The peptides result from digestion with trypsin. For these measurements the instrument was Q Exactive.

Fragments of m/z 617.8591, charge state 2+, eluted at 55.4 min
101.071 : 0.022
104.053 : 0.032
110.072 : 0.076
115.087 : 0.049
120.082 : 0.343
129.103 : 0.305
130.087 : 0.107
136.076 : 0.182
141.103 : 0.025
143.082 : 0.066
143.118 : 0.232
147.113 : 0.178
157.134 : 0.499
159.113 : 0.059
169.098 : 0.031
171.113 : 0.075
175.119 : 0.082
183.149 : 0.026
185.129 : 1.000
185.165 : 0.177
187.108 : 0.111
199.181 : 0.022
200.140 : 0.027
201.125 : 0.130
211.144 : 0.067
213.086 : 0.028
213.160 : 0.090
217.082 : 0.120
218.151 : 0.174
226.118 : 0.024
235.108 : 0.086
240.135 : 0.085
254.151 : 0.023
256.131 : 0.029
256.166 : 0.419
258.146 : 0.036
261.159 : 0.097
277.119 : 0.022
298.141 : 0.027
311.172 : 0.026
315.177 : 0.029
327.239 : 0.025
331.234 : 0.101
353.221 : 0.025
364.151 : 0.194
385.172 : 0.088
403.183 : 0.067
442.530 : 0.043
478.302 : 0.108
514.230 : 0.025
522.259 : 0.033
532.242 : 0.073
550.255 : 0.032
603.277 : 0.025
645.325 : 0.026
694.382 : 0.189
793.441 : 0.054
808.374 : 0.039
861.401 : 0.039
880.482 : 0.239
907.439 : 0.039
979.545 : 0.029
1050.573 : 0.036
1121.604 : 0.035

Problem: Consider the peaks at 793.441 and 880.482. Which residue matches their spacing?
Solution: The spacing of 87.041 matches serine (S), whose residue mass is 87.032.

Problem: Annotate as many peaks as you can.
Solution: internal-AA-CO 115.087 | imm F 120.082 | y1-H2O 129.103 | y1-NH3 130.087 | internal-AA 143.082 | internal-AV-CO 143.118 | y1 147.113 | a2 157.134 | internal-VS-CO 159.113 | internal-VS-H2O 169.098 | internal-AV 171.113 | b2 185.129 | internal-VS 187.108 | y2-H2O 200.140 | y2-NH3 201.125 | internal-SE 217.082 | y2 218.151 | internal-AVS-H2O 240.135 | b3 256.166 | internal-AVS 258.146 | internal-FI 261.159 | internal-EF 277.119 | y3 331.234 | internal-SEF 364.151 | internal-SVSE 403.183 | y4 478.302 | y6 694.382 | y7 793.441 | y8 880.482 | y9 979.545 | y10 1050.573 | y11 1121.604

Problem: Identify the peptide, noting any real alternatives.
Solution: IAAVSVSEFIAK (confident, 99%)

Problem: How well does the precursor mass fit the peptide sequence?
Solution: The deviation from the calculated m/z of 617.8557 is +5.5 ppm.

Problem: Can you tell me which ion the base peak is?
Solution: The ion b2 gives the peak at m/z 185.129; it corresponds to the first 2 residues (IA), charge 1+.

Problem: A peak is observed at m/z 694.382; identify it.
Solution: m/z: 694.382 | Ion: y6 | Description: the last 6 residues (SEFIAK), charge 1+

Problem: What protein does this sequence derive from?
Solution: RNA helicase (TPHV1_40002, A0A0B7GV26, Treponema phagedenis), residues 63 to 74 (other genes whose proteins hold it: 1).